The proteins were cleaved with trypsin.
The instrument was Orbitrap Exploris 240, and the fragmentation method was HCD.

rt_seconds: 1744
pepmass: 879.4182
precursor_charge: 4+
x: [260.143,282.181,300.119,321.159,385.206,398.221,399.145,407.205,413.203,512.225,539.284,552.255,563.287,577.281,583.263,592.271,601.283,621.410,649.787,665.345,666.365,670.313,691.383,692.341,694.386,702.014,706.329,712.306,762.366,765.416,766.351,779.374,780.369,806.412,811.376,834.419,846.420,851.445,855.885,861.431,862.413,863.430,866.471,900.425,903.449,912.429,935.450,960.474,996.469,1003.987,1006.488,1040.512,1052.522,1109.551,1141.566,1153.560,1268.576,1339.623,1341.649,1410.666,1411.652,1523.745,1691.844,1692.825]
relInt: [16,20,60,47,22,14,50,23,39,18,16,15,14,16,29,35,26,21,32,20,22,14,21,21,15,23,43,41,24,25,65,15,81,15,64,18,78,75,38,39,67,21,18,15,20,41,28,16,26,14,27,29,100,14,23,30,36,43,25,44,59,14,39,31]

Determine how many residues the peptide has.
The peptide has 31 residues.

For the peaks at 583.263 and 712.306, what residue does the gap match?
That is a gap of 129.043, so it matches glutamate (E) (residue mass 129.043).

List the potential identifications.
SHC[Propionamide]IAEVKEDDLPSDLPALAADFAEDKEIC[Propionamide]K - 0.90

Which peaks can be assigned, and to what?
[(282.181, "internal LPA"), (300.119, "internal PSD"), (321.159, "y2"), (399.145, "b3"), (413.203, "internal DLPS"), (512.225, "b4"), (539.284, "internal PALAAD"), (563.287, "y4"), (577.281, "y9++"), (583.263, "b5"), (592.271, "b10++"), (649.787, "b11++"), (670.313, "y11++"), (691.383, "y5"), (702.014, "y19+++"), (706.329, "b12++"), (712.306, "b6"), (762.366, "y13++"), (806.412, "y6"), (811.376, "b7"), (846.420, "y15++"), (855.885, "b15++"), (912.429, "b16++"), (935.450, "y7"), (960.474, "y17++"), (996.469, "b18++"), (1003.987, "y18++"), (1006.488, "y8"), (1052.522, "y19++"), (1153.560, "y9"), (1268.576, "y10"), (1339.623, "y11"), (1410.666, "y12"), (1411.652, "b12"), (1523.745, "y13"), (1691.844, "y15")]

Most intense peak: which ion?
m/z 1052.522 represents y19++, namely the last 19 residues (PSDLPALAADFAEDKEICK), charge 2+.